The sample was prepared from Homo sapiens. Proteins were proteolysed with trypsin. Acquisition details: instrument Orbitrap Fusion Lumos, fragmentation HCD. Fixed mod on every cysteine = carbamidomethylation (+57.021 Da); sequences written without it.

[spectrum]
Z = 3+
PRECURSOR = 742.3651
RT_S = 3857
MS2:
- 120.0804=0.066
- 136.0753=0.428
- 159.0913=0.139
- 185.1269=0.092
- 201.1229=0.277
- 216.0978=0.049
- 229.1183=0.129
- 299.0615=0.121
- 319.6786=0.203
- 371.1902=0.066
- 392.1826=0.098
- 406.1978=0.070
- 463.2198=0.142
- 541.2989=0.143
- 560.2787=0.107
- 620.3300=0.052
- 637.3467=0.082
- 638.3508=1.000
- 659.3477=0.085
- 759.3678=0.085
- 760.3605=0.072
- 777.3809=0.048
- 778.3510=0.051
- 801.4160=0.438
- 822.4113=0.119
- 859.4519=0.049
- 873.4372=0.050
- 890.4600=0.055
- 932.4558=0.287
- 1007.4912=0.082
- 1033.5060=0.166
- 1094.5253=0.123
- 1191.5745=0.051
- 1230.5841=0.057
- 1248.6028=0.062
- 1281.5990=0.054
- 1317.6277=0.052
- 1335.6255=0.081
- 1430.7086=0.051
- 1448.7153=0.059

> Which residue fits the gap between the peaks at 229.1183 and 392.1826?
The difference is 163.0643, which corresponds to tyrosine (Y), residue mass 163.0633.

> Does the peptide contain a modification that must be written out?
Yes, it has a heavy SILAC label on R21.

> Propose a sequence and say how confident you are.
1. DLYANTVLSGGTTMYPGIADR[+10.0083] (99%)

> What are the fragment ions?
- 638.3508: y(6)
- 801.4160: y(7)
- 136.0753: imm Y
- 932.4558: y(8)
- 201.1229: a(2)
- 319.6786: y(6)++
- 1033.5060: y(9)
- 541.2989: y(5)
- 463.2198: b(4)
- 229.1183: b(2)
- 392.1826: b(3)
- 185.1269: y(1)
- 759.3678: b(7)-H2O
- 1335.6255: y(13)
- 760.3605: b(7)-NH3
- 371.1902: y(3)
- 1248.6028: y(12)
- 1448.7153: y(14)
- 1230.5841: y(12)-H2O
- 890.4600: b(8)
- 1317.6277: y(13)-H2O
- 1191.5745: y(11)
- 1430.7086: y(14)-H2O
- 873.4372: b(8)-NH3
- 216.0978: internal NT
- 777.3809: b(7)

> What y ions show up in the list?
y1, y3, y5, y6, y7, y8, y9, y11, y12, y13 and y14.

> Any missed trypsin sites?
No missed cleavages.